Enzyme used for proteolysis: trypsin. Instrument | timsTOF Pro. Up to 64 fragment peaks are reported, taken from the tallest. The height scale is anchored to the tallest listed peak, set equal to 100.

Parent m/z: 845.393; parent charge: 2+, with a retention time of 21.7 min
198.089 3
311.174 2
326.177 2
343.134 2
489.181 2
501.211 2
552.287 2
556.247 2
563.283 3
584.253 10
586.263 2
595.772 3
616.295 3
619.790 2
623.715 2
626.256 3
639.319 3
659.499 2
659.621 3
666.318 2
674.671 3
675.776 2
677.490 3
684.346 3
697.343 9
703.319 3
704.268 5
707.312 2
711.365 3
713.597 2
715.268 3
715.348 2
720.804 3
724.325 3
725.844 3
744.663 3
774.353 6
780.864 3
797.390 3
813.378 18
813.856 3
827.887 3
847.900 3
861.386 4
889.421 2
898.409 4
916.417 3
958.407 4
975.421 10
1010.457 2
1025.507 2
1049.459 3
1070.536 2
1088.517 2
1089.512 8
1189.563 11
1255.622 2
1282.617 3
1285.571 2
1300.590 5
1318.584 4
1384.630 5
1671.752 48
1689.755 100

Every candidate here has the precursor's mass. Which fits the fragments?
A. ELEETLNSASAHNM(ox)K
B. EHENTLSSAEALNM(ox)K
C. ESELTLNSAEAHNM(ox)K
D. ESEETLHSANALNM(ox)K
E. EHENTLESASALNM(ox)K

Answer A: ELEETLNSASAHNM(ox)K. Matched ions (b and y): 13 for A, 2 for B, 2 for C, 1 for D and 2 for E.

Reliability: 0.99
Assignments: y5 616.30 | y6 +S 703.32 | y7 +A 774.35 | y8 +S 861.39 | y9 +N 975.42 | y10 +L 1088.52 | y11 +T 1189.56 | y12 +E 1318.58 | y13^2+ +E 724.33 | y14^2+ +L 780.86 | b4 501.21 | b6 +TL 715.35 | b8 +NS 916.42 | y5-CH4SO 552.29 | y6-CH4SO 639.32 | y8-CH4SO 797.39 | y9-NH3 958.41 | y12-H2O 1300.59 | b5-H2O 584.25 | b6-H2O 697.34 | b8-H2O 898.41